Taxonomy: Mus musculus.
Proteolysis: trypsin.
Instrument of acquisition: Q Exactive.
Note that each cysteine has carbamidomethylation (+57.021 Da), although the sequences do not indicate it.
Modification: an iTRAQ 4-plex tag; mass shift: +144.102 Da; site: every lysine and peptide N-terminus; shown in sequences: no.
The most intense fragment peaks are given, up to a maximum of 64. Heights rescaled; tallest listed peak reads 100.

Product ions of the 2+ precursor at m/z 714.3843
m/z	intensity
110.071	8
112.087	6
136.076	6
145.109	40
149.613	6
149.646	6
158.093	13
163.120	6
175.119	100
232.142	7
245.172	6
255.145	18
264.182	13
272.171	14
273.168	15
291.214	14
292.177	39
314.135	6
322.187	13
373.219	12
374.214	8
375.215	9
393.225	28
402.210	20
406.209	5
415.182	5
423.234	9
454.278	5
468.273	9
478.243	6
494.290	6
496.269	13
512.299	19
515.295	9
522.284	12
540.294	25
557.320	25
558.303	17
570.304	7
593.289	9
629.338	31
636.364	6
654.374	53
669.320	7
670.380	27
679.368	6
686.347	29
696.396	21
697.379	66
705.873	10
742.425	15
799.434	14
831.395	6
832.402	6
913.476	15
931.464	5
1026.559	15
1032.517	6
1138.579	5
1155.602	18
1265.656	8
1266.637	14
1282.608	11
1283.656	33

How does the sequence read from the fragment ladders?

At charge 2+, a precursor m/z of 714.3843 gives a neutral mass of 1426.754 Da.

y ladder, starting at 19.018 for water plus a proton, read from the C-terminus:
y1 175.119: +156.101 = R
y2 272.171: +97.052 = P
y3 373.219: +101.048 = T
y(n) 686.347: +313.128 = an unassigned stretch
y(n) 799.434: +113.087 = L/I
y(n) 913.476: +114.042 = N
y(n) 1026.559: +113.083 = L/I
y(n) 1155.602: +129.043 = E
Remainder from the last y ion to MH+: 272.16 = Q with the terminal +144.10

The b series goes from the N-terminus, and its starting value is a proton (1.007):
b1 273.168: +272.161 = Q with the terminal +144.10
b2 402.210: +129.042 = E
b3 515.295: +113.085 = L/I
b4 629.338: +114.043 = N
b5 742.425: +113.087 = L/I

Putting the steps together: QELNL<313.128>TPR. This is not a full sequence. Mass does not tell L from I, so L stands for either.

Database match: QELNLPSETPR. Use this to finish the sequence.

The gap of 313.128 is PSE, calculated 313.127.
The whole peptide comes to 1426.754 Da, against 1426.754 measured.

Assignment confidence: 99%
Labelled peaks:
112.087	immonium R-NH3
145.109	whole tag
158.093	y(1)-NH3
175.119	y(1)
245.172	a(1)
255.145	y(2)-NH3
272.171	y(2)
273.168	b(1)
314.135	internal PSE
373.219	y(3)
374.214	a(2)
402.210	b(2)
415.182	internal PSET
515.295	b(3)
629.338	b(4)
669.320	y(6)-NH3
686.347	y(6)
705.873	parent-NH3++
742.425	b(5)
799.434	y(7)
913.476	y(8)
1026.559	y(9)
1138.579	b(9)-H2O
1155.602	y(10)